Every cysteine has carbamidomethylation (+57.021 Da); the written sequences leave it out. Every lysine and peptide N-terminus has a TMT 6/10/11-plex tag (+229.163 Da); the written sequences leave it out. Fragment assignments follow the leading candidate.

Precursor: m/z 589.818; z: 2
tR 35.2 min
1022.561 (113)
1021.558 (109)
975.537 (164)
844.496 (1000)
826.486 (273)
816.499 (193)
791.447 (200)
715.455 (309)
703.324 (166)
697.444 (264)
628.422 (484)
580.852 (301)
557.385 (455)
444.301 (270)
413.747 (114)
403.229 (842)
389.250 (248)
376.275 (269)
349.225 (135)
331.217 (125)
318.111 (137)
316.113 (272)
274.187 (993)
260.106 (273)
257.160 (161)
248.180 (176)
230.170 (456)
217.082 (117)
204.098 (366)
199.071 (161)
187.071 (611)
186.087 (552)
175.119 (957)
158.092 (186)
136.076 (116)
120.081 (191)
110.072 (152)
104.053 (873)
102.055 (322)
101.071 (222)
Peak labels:
844.496	b6
104.053	immonium M
187.071	y2-NH3
186.087	y2-H2O
628.422	b4
230.170	whole tag
557.385	b3
204.098	y2
102.055	immonium E
715.455	b5
826.486	b6-H2O
444.301	b2
697.444	b5-H2O
101.071	immonium Q
816.499	a6
975.537	b7
318.111	y3-NH3
331.217	b1
Sequence: TILASEMQG [99%]
Elemental formula: C47[13C]4H88N11[15N]O17S
Calculated mass: 1177.6216 Da
Matched intensity: 53%
Species: Oceanidesulfovibrio marinus

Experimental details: Species of origin: Oceanidesulfovibrio marinus. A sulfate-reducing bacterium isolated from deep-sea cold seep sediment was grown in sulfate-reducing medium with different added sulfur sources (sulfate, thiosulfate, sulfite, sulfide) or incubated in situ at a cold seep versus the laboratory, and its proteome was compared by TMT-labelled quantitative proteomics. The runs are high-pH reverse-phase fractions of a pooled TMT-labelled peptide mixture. Sample details: run type: fraction series; strain: CS1; material: cells. Digested with trypsin. Fragmentation by HCD; spectra measured on Q Exactive Plus.